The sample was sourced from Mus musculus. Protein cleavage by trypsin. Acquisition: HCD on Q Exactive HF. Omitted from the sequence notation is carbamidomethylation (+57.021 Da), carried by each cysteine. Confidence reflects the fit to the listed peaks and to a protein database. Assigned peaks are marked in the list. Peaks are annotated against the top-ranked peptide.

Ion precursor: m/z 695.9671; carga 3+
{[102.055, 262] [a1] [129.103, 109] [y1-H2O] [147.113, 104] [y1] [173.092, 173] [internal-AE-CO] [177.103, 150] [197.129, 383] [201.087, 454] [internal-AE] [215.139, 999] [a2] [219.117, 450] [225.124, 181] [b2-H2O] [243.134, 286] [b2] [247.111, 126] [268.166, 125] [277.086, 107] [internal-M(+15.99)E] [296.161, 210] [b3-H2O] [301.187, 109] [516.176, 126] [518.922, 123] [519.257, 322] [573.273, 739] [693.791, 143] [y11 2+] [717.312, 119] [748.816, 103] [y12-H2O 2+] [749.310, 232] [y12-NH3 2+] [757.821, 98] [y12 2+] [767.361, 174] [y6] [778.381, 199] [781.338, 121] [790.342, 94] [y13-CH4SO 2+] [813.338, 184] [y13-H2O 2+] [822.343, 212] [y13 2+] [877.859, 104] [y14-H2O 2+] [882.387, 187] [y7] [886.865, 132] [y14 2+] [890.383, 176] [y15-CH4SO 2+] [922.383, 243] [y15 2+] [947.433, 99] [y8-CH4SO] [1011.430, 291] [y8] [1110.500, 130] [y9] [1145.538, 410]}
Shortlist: {"ELAEEQM(+15.99)EVEDSEEM(+15.99)KK": "99%"}
PTMs: oxidation on M7 and oxidation on M15
Theoretical neutral mass: 2084.8766 Da
Error: +1.4 ppm
Backbone bonds with an ion: 10 of 16
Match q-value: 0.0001
Organism: Mus musculus
Measured neutral mass: 2084.879 Da
Residues the ladder does not order: E1-L2, M7-E8, S12-K16